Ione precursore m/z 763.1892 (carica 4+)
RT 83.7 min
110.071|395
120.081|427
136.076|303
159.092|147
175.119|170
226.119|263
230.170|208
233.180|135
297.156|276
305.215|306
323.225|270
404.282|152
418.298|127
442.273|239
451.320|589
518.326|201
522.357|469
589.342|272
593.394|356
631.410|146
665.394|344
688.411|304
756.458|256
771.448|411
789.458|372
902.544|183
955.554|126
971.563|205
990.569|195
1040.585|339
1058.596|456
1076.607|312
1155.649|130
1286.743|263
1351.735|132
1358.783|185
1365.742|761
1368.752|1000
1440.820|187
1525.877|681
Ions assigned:
y1+ +K(tmtpro) 451.32
y2+ +A 522.36
y3+ +A 593.39
y4+ +Y 756.46
y7+ +GAA 955.55
b1+ +(tmtpro)-H 442.27
b2+ +F 589.34
b3+ +V 688.41
b4+ +T 789.46
b5+ +I 902.54
b7+ +SS 1076.61
b9+ +PL 1286.74
b4-H2O+ 771.45
b6-H2O+ 971.56
b7-H2O+ 1058.60
b8-H2O+ 1155.65
b11-H2O+ 1440.82
internal-PQ 226.12
internal-PQA 297.16
imm(H) 110.07
imm(F) 120.08
imm(Y) 136.08
intact tag 305.22
Best hit: (tmtpro)-HFVTISSPLATQIPQAVGAAYAAK(tmtpro)
Conf.: high
Modifications: a TMTpro tag on the N-terminus and a TMTpro tag on K24
Molecular formula: C128[13C]14H227N31[15N]4O38
Mass error: +0.6 ppm
From protein: 2-oxoisovalerate dehydrogenase subunit alpha, mitochondrial (Bckdha, P11960)
Neutral mass: 3048.728 Da

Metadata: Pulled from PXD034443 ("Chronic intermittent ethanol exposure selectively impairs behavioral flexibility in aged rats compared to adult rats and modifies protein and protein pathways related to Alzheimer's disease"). The sample was obtained from Rattus norvegicus. Recorded for this sample: material: hippocampus; time: aged (70 weeks old at start); tmt mix: ethanol gavage and water gavage rats; fraction: 19. The protease used was trypsin. Source instrument: Q Exactive HF.